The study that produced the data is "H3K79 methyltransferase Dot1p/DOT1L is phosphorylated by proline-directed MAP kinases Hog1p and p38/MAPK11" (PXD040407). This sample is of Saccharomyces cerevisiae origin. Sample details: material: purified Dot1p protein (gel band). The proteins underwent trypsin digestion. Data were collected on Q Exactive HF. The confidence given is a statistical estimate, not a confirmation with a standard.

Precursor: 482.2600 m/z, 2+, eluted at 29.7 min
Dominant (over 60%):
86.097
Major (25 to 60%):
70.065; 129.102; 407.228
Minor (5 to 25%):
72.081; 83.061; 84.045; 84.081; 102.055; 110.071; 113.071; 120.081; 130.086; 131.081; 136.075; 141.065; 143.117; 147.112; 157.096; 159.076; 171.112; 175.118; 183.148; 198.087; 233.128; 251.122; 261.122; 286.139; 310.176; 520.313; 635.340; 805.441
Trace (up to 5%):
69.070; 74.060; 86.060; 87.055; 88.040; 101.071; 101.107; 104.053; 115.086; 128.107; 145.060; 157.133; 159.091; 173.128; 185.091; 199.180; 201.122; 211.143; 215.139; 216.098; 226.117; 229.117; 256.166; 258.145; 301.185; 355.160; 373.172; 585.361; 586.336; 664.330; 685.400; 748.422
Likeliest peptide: ASGIDLPYK, probability 99%
Modified residues: none
Calculated mass: 962.5073 Da
Mass error: -1.9 ppm
Share of listed intensity explained: 73%
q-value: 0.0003
Source protein: Bifunctional protein GAL10 (GAL10, P04397)
Location: 298-306
Protein's organism: Saccharomyces cerevisiae
Order not fixed by the main ion series: A1-S2
Peak annotations:
y1 +K: 147.112
y2 +Y: 310.176
y3 +P: 407.228
y4 +L: 520.313
y5 +D: 635.340
y6 +I: 748.422
y7 +G: 805.441
b2 +AS: 159.076
b3 +G: 216.098
y1-H2O: 129.102
y1-NH3: 130.086
b2-H2O: 141.065
b3-H2O: 198.087
a2: 131.081
internal GI-CO: 143.117
internal SG: 145.060
internal GI: 171.112
internal LP-CO: 183.148
internal ID-CO: 201.122
internal LP: 211.143
internal ID: 229.117
internal PY-CO: 233.128
internal SGI: 258.145
internal PY: 261.122
internal GID: 286.139
internal SGID: 373.172
imm P: 70.065
imm K-NH3: 84.081
imm L/I: 86.097
imm D: 88.040
imm K: 101.107
imm Y: 136.075